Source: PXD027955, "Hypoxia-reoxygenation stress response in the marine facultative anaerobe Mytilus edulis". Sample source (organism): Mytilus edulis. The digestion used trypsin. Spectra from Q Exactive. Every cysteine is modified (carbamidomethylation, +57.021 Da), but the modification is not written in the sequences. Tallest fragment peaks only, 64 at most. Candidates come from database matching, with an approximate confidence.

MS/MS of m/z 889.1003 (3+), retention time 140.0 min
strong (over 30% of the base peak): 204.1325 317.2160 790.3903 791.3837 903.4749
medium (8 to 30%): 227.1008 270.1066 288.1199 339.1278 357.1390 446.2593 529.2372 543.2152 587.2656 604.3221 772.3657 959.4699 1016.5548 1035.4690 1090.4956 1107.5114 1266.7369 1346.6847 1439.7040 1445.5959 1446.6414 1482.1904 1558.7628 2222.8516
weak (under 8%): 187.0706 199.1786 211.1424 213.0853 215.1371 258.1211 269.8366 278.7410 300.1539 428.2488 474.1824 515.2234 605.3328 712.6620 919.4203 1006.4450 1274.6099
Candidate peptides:
  QFVNGPESFTPDGSWILGESAEIGK (90%)
Chemical formula: C120H177N29O40
Precursor mass error: +3.1 ppm
Share of listed intensity explained: 69%
Backbone bonds with an ion: 11 of 24
Protein: PDPR (MEDL_41293, A0A8S3T426)
Location: 223-247
Organism: Mytilus edulis
Observed mass: 2664.279 Da
Order not fixed by the main ion series: Q1-E7, S8-F9, P11-D12, G13-W15, G18-E19, S20-A21, G24-K25
Ion assignments:
m/z 204.1325: y2
m/z 317.2160: y3
m/z 446.2593: y4
m/z 604.3221: y6
m/z 790.3903: y8
m/z 903.4749: y9
m/z 1016.5548: y10
m/z 1346.6847: y13
m/z 1558.7628: y15
m/z 772.3657: b7
m/z 1006.4450: b9
m/z 1107.5114: b10
m/z 428.2488: y4-H2O
m/z 258.1211: b2-H2O
m/z 529.2372: b5-NH3
m/z 1090.4956: b10-NH3
m/z 1445.5959: b14-H2O
m/z 187.0706: internal-GE
m/z 213.0853: internal-PD
m/z 227.1008: internal-PE
m/z 270.1066: internal-PDG
m/z 300.1539: internal-LGE
m/z 357.1390: internal-PDGS
m/z 543.2152: internal-PDGSW